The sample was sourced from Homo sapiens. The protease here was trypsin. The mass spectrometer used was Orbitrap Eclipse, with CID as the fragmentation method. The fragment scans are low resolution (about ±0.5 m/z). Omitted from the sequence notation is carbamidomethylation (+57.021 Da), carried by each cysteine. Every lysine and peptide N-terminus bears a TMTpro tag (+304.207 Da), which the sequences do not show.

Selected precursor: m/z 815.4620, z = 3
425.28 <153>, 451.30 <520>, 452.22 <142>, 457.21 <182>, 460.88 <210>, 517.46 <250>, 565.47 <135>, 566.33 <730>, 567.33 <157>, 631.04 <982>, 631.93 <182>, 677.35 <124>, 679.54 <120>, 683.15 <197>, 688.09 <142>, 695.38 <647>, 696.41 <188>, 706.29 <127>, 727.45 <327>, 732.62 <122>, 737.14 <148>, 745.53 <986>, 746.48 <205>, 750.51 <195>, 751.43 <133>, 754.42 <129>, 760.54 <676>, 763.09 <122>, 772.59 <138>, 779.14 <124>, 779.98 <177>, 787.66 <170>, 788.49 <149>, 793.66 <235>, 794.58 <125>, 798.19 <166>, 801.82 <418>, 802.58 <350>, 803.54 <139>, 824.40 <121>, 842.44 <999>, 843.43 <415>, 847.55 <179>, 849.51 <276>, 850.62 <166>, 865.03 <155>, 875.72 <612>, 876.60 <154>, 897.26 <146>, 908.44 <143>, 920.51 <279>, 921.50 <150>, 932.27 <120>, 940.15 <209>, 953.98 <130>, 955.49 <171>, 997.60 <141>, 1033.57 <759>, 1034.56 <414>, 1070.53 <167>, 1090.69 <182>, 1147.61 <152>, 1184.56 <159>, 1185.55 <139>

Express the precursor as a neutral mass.
Subtract 1.00728 from the m/z and multiply the result by 3: 2443.364 Da.

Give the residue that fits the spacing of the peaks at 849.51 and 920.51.
Observed 71.00, residue mass 71.04, matched to alanine (A).

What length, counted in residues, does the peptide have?
Number of residues: 16.

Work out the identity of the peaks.
451.30 y1 +K
566.33 y2 +D
695.38 y3 +E
842.44 y4 +F
955.49 y5 +I
1070.53 y6 +D
1184.56 y7 +N
706.29 y9 2+ +NL
763.09 y10 2+ +I
750.51 b4
849.51 b5 +V
920.51 b6 +A
1033.57 b7 +I
1147.61 b8 +N
631.04 b9 2+ +L
688.09 b10 2+ +N
745.53 b11 2+ +D
801.82 b12 2+ +I
875.72 b13 2+ +F
940.15 b14 2+ +E
677.35 y3-H2O
824.40 y4-H2O
565.47 b8-H2O 2+ or b2
567.33 y2 iso1
696.41 y3 iso1
843.43 y4 iso1
850.62 b5 iso1
921.50 b6 iso1
1034.56 b7 iso1
1185.55 y7 iso1

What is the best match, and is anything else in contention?
FLGQVAINLNDIFEDK - 99%

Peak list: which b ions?
b4, b5, b6, b7, b8, b9, b10, b11, b12, b13 and b14.